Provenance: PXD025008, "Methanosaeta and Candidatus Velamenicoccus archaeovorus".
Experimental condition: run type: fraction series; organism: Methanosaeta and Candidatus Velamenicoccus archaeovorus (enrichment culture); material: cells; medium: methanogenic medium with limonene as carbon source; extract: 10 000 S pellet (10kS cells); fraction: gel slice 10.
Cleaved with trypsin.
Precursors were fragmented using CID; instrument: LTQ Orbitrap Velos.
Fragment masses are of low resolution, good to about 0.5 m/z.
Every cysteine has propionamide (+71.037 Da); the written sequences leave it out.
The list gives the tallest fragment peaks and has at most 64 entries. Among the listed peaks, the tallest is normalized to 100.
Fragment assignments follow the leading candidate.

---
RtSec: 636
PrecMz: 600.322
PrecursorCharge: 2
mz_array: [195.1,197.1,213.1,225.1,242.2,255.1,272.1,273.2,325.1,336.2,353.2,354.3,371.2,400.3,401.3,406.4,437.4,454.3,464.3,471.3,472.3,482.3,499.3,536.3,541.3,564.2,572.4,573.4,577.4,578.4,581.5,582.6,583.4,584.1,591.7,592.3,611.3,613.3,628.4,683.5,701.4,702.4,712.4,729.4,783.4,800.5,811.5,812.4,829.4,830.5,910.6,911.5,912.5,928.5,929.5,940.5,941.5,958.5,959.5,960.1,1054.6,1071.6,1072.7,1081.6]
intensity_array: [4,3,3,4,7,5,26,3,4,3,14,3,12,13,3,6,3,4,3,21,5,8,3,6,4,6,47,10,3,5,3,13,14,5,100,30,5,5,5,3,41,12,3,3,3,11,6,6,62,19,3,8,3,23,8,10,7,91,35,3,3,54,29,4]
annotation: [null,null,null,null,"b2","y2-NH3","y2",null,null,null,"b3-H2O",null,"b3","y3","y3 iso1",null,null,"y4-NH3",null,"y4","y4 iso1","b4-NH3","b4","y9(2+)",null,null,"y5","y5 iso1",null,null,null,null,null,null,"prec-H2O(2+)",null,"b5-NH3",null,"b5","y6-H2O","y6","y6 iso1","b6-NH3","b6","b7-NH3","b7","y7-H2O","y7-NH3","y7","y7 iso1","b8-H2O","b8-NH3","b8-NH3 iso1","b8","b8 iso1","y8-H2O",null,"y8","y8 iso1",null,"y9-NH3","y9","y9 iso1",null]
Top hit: KLEQETAQPR, high, 99%
Modified residues: none | Calculated monoisotopic mass: 1198.6306 Da | Bonds covered: 8 of 9 | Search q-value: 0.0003 | Residues whose order the peaks leave open: P9-R10